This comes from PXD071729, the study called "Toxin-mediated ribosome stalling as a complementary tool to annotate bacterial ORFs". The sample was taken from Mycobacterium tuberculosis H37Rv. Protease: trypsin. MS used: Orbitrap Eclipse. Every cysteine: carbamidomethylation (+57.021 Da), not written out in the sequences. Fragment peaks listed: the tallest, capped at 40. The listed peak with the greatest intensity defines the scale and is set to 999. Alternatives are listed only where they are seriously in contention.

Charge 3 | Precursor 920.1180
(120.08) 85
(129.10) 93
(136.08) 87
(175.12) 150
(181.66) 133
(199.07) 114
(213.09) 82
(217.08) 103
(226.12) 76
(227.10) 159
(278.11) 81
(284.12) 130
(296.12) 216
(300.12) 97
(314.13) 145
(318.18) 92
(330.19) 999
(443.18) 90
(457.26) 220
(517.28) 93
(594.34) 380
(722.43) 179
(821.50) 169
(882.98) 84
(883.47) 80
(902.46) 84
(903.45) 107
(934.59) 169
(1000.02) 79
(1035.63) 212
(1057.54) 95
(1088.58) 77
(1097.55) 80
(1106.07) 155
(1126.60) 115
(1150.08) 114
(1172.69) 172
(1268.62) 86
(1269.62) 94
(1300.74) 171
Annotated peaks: 594.34 [y6]; 1035.63 [y10]; 722.43 [y7]; 1172.69 [y11]; 1300.74 [y13]; 821.50 [y8]; 934.59 [y9]; 227.10 [b2-H2O]; 1106.07 [y21^2]; 175.12 [y1]; 314.13 [b3-H2O]; 284.12 [internal-PDA]; 199.07 [internal-SE-H2O]; 217.08 [internal-SE]; 300.12 [internal-SPD]; 1057.54 [y20^2]; 443.18 [b4-H2O]; 136.08 [immonium Y]; 120.08 [immonium F]; 882.98 [y17^2]; 213.09 [internal-PD]; 1097.55 [y21-NH3^2]; 1000.02 [y19^2]; 226.12 [internal-PAG]
Candidate sequences:
  [+42.0106]-TTSESPDAYTESFGAHTIVKPAGPPR: probable, 90%
Mods: acetylation on the N-terminus
Intensity explained: 55%
Backbone bonds with an ion: 12 of 25
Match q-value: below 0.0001
Source protein: 2-isopropylmalate synthase (leuA, P9WQB3)
Residues: 2-27
Organism: Mycobacterium tuberculosis
Observed mass: 2757.332 Da
Order not fixed by the main ion series: T1-S5, A8-Y9, T10-F13, G14-A15, P21-P25